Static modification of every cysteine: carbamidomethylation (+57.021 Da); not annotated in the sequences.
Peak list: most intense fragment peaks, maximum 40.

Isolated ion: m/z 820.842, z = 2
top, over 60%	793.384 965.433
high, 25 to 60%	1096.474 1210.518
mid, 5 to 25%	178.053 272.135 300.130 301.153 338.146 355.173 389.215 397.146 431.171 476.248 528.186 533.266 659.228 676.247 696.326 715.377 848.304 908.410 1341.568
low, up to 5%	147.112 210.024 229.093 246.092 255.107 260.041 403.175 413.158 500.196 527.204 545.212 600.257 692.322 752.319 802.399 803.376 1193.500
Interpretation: GGGGAMNMGDPYGSGGQK, probability 99%
Formula: C65H101N21O25S2
Monoisotopic mass: 1639.6719 Da
Explained intensity: 81%
Cleavages seen: 12 of 17
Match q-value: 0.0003
Source protein: Splicing factor, proline- and glutamine-rich (SFPQ, P23246)
Measured neutral mass: 1639.669 Da
Residues whose order the peaks leave open: G15-Q17
Ions assigned: y1 147.112, b4 229.093, internal-MN 246.092, a5 272.135, b5 300.130, y4 389.215, a6 403.175, b6-H2O 413.158, b6 431.171, y5 476.248, b7-H2O 527.204, b7-NH3 528.186, y6 533.266, b7 545.212, b8-NH3 659.228, b8 676.247, y7 696.326, y8 793.384, b10 848.304, y9 908.410, y10 965.433, y11 1096.474, y12-NH3 1193.500, y12 1210.518, y13 1341.568

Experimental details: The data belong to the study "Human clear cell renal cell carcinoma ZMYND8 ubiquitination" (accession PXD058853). The sample was taken from Homo sapiens. Conditions of this sample: strain: HEK293T; material: cell lysate immunoprecipitate; genotype: overexpression of tagged ZMYND8, ubiquitin and SPOP. The digesting enzyme was trypsin. MS instrument: LTQ Orbitrap Elite. Multiply charged fragments may be listed at their singly charged m/z, since the data were charge-deconvoluted.